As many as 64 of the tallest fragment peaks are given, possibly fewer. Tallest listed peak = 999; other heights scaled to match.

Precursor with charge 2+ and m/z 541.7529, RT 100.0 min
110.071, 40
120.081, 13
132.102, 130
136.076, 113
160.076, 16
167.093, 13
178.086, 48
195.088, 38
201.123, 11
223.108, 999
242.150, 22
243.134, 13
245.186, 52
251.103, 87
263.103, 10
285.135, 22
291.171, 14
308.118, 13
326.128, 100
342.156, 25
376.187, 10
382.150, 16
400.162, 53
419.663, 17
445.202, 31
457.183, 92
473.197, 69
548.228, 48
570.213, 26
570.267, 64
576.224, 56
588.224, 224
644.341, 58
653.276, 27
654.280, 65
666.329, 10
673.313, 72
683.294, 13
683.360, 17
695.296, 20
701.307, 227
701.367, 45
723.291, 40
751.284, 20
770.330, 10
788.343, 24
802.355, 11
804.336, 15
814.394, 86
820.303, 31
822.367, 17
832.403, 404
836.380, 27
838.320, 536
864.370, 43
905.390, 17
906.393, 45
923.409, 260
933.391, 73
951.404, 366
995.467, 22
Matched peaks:
ion	m/z
y1 +L	132.102
y2 +L	245.186
y5 +HFD	644.341
y6 +G	701.367
y7 +M	832.403
y8 +Y	995.467
b2 +SY	251.103
b5 +MGH	576.224
b6 +F	723.291
b7 +D	838.320
b7++	419.663
b8 +L	951.404
y7-H2O	814.394
b7-H2O	820.303
b8-H2O	933.391
a2	223.108
a5	548.228
a6	695.296
a8	923.409
int. GH-CO	167.093
int. GH	195.088
int. FD	263.103
int. HF	285.135
int. MGH	326.128
int. GHF	342.156
int. FDL	376.187
int. HFD	400.162
int. GHFD	457.183
int. MGHF	473.197
imm(H)	110.071
imm(F)	120.081
imm(Y)	136.076
Sequence: SYMGHFDLL
ID confidence: confident, 99%
Chemical formula: C50H71N11O14S; Share of listed intensity explained: 77%; Cleavages seen: 8 of 8; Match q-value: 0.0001; Source protein: Splicing factor 3B subunit 5 (SF3B5, Q9BWJ5); Residues: 42-50; Species: Homo sapiens; Measured neutral mass: 1081.491 Da

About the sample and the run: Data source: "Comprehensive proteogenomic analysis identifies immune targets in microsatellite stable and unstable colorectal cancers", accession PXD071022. This one is from Homo sapiens. Sample details: material: primary tumor tissue (colon); clinical group: colorectal adenocarcinoma; extract: HLA class I peptides (W6/32 immunoprecipitation). Digestion enzyme: none used. The spectra were recorded on Orbitrap Ascend.